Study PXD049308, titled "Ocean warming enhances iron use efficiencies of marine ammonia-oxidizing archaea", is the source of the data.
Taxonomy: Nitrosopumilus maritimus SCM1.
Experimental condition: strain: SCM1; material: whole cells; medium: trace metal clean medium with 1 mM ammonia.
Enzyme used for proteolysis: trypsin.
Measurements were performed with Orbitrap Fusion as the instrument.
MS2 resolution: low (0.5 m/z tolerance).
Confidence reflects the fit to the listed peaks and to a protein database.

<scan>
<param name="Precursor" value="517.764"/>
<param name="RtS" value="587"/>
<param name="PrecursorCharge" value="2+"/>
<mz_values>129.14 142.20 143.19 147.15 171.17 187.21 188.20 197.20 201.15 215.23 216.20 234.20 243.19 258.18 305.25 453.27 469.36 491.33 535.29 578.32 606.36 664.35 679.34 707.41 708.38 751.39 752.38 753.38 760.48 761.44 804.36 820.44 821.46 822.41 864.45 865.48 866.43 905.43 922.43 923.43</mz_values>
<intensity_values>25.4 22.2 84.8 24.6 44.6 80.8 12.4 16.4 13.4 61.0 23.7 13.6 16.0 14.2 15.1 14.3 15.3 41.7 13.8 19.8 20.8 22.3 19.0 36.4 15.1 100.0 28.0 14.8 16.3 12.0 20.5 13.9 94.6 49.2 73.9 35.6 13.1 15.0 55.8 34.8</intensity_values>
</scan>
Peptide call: AVISEMQEK [99%]
PTMs: none
Monoisotopic mass: 1033.5114 Da
Backbone bonds with an ion: 5 of 8
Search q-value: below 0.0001
Labelled peaks: y6 (751.39), a2 (143.19), y7 (864.45), b2 (171.17), y7+i (865.48), y6+i (752.38), y1-H2O (129.14), y1 (147.15), y5 (664.35), y2-H2O (258.18), y4 (535.29)